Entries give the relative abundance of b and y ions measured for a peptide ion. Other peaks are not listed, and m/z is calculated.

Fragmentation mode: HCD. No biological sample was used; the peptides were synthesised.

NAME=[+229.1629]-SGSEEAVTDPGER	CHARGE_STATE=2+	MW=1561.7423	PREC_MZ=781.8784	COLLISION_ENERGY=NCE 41
# mz;I(rel);label
458.236;100.00;y4
175.119;16.00;y1
719.341;15.00;b5
790.378;12.00;b6
1105.521;9.00;b9
590.298;7.00;b4
889.446;5.00;b7
317.202;4.00;b1
461.256;4.00;b3
374.224;2.00;b2
990.494;2.00;b8
//

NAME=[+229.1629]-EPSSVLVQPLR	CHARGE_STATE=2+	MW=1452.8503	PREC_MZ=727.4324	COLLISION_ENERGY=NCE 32
# mz;I(rel);label
1095.652;100.00;y10
359.213;75.98;b1
175.119;20.00;y1
842.482;18.99;b6
1069.609;18.01;b8
941.551;15.00;b7
729.398;12.00;b5
385.256;8.00;y3
630.330;6.00;b4
725.467;6.00;y6
1279.746;6.00;b10
998.599;5.00;y9
612.383;4.00;y5
911.567;4.00;y8
456.266;3.00;b2
513.314;3.00;y4
824.535;3.00;y7
543.298;2.00;b3
548.330;2.00;y10++
//

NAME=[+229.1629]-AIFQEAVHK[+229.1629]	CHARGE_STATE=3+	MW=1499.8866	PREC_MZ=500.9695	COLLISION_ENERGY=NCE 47
# mz;I(rel);label
414.291;100.00;b2
376.276;81.01;y1
301.207;70.02;b1
561.360;48.00;b3
513.335;36.01;y2
257.171;31.01;y2++
689.418;22.00;b4
818.461;12.00;b5
612.403;5.00;y3
889.498;3.00;b6
683.440;2.00;y4
306.705;1.00;y3++
//

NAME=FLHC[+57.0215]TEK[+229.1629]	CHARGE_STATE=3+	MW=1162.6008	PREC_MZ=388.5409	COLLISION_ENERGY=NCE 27
# mz;I(rel);label
376.276;100.00;y1
505.318;34.01;y2
452.231;31.01;y5++
766.397;25.00;y4
508.773;24.00;y6++
398.219;17.00;b3
606.366;12.00;y3
//

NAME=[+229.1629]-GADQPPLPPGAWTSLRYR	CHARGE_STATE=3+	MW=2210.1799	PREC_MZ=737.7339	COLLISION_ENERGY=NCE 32
# mz;I(rel);label
652.349;100.00;y11++
601.314;89.45;b4
473.256;57.91;b3
908.504;36.84;b7
805.944;21.06;y14++
869.973;21.06;y15++
175.119;10.53;y1
603.823;10.53;y10++
1206.638;10.53;y10
1303.691;10.53;y11
698.367;5.26;b5
//

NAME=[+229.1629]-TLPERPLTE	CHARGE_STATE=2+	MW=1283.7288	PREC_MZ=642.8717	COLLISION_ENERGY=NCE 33
# mz;I(rel);label
413.753;100.00;b5++
444.302;96.00;b2
841.441;91.02;y7
331.218;64.99;b1
569.345;48.00;b8++
249.108;39.99;y2
459.245;36.01;y4
954.525;36.01;y8
615.346;34.01;y5
670.397;34.01;b4
518.821;20.00;b7++
148.060;6.00;y1
//

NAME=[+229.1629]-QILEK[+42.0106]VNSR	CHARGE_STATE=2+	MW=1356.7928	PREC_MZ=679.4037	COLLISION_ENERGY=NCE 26
# mz;I(rel);label
358.229;100.00;b1
645.368;62.01;y5
1000.579;58.01;y8
471.313;52.00;b2
713.440;49.00;b4
887.495;46.00;y7
883.545;37.99;b5
175.119;33.01;y1
584.397;33.01;b3
982.613;33.01;b6
774.410;20.00;y6
1183.688;18.01;b8
442.276;16.00;b5++
1096.656;16.00;b7
262.151;12.00;y2
376.194;9.00;y3
//

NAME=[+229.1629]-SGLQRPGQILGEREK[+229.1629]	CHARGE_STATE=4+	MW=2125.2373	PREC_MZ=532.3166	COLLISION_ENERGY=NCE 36
# mz;I(rel);label
678.396;100.00;y10++
386.237;48.10;b5++
487.308;37.96;b3
527.304;31.64;b8++
583.846;27.86;b9++
331.213;26.59;y3++
505.318;22.79;y2
376.276;21.52;y1
733.420;18.98;b12++
629.869;17.72;y9++
374.224;15.19;b2
452.600;13.93;y10+++
640.388;12.66;b10++
668.899;12.66;b11++
480.787;11.40;y6++
537.329;11.40;y7++
541.316;11.40;b13+++
615.366;11.40;b4
547.320;7.59;y12+++
601.359;7.59;y8++
604.021;6.33;y14+++
424.245;5.06;y5++
317.202;3.80;b1
463.274;3.80;b7++
395.735;2.53;y4++
504.633;2.53;y11+++
585.014;2.53;y13+++
756.446;1.27;y11++
790.462;1.27;y4
//

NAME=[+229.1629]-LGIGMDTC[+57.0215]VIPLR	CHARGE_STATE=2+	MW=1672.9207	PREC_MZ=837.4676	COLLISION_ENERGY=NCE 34
# mz;I(rel);label
858.487;100.00;y7
816.449;85.99;b6
343.254;66.99;b1
385.256;62.99;y3
175.119;52.98;y1
400.276;49.00;b2
513.360;47.00;b3
1161.575;33.01;y10
1176.595;32.01;b9
1331.681;30.00;y12
1289.679;22.00;b10
1077.527;18.99;b8
570.381;18.01;b4
498.340;15.00;y4
701.422;14.00;b5
917.496;9.00;b7
973.514;9.00;y8
1104.554;8.00;y9
757.439;7.00;y6
1274.660;7.00;y11
597.408;6.00;y5
1499.816;4.00;b12
288.203;2.00;y2
//